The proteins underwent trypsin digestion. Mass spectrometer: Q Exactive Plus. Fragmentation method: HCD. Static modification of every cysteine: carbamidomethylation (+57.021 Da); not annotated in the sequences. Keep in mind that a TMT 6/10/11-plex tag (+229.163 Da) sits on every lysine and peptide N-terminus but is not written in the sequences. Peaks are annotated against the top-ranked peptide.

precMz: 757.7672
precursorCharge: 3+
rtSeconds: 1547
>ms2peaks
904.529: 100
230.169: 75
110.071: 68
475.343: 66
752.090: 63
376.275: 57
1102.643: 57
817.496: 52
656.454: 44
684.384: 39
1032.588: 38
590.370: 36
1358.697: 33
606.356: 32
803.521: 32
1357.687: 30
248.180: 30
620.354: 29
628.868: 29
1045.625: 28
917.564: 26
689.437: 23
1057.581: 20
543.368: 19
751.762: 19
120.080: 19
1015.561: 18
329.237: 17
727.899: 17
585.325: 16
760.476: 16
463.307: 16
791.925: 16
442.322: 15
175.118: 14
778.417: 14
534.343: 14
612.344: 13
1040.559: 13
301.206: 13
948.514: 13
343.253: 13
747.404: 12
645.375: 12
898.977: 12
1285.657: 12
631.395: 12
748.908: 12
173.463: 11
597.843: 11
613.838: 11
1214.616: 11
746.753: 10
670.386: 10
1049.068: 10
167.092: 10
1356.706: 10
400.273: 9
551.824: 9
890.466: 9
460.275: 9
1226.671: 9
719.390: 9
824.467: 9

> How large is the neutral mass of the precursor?
The value is 2270.280 Da, the product of (m/z − 1.00728) and 3.

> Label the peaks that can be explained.
110.07: immonium H, 120.08: immonium F, 230.17: tag ion, 329.24: b1, 376.28: y1, 442.32: b2, 475.34: y2, 543.37: b3, 585.33: y9 2+, 590.37: y3, 613.84: y10 2+, 620.35: b9 2+, 656.45: b4, 684.38: b10 2+, 689.44: y4, 719.39: b11-NH3 2+, 727.90: b11 2+, 747.40: b12-H2O 2+, 751.76: precursor-H2O 3+, 752.09: precursor-NH3 3+, 760.48: y5, 791.93: b13 2+, 803.52: b5, 817.50: y6, 890.47: b15-NH3 2+, 898.98: b15 2+, 904.53: y7, 917.56: b6, 948.51: b16 2+, 1015.56: y8-NH3, 1032.59: y8, 1045.63: b7, 1102.64: b8, 1226.67: y10

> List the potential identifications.
VLTLFNQGHQSGAVDVK (prob. 0.99)

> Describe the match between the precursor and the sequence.
The error is +0.4 ppm relative to the theoretical m/z of 757.7669.

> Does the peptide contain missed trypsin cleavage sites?
None present.

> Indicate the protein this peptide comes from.
Alcohol dehydrogenase-like protein (CTHT_0049370, G0SB93, Chaetomium thermophilum), residues 92 to 108.